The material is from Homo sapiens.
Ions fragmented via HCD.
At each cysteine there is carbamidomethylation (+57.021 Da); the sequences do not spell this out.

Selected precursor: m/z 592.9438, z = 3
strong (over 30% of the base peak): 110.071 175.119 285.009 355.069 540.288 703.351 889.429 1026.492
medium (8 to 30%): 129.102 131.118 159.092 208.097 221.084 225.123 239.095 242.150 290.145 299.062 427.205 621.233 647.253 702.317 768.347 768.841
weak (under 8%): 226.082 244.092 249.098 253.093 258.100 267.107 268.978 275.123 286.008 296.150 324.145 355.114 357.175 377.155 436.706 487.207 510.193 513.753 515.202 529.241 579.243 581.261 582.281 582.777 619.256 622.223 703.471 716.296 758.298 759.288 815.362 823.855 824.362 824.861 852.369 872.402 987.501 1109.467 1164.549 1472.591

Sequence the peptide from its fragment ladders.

The precursor, m/z 592.9438 with charge state 3+, has neutral mass 1775.810 Da.

y series, C-terminal residue first, counted from water plus a proton (19.018):
y1 175.119: +156.101 = R
y2 290.145: +115.026 = D
y3 427.205: +137.060 = H
y4 540.288: +113.083 = L/I
y5 703.351: +163.063 = Y
y6 889.429: +186.078 = W
y7 1026.492: +137.063 = H
Remainder from the last y ion to MH+: 750.32 = a gap that this step does not resolve

The b ions, taken from the N-terminus, build up from a proton (1.007):
b2 242.150: +241.143 = a gap (could be L/I + Q, in either order)
b3 357.175: +115.025 = D

Between the cleavages of b 357.175 and y 1026.492, by the precursor mass: 394.16 = a gap that this step does not resolve

What the steps support is <gap 241.143>D<gap 394.16>HWYLHDR; they leave the rest open. Mass does not tell L from I, so L stands for either.

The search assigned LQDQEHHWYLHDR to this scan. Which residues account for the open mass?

- LQ: calculated 241.143, observed 241.143
- QEH: calculated 394.160, observed 394.16
Total: 1775.813 Da calculated, 1775.810 Da from the precursor.

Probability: 99%
Peak assignments: 110.07 = Imm-H | 159.09 = Imm-W | 175.12 = y1 | 225.12 = b2-NH3 | 242.15 = b2 | 244.09 = internal QD | 249.10 = internal EH-H2O | 253.09 = internal HD | 267.11 = internal EH | 275.12 = internal HH | 290.15 = y2 | 296.15 = internal HW-CO | 324.15 = internal HW | 357.18 = b3 | 427.21 = y3 | 436.71 = y6-NH3++ | 487.21 = internal HWY | 510.19 = internal DQEH | 513.75 = y7++ | 529.24 = internal YLHD | 540.29 = y4 | 582.28 = y8++ | 702.32 = y10-NH3++ | 703.35 = y5 | 768.35 = y11++ | 768.84 = y11++ isotope | 823.86 = y12-NH3++ | 824.36 = y12-NH3++ isotope | 824.86 = y12-NH3++ 2nd isotope | 872.40 = y6-NH3 | 889.43 = y6 | 1026.49 = y7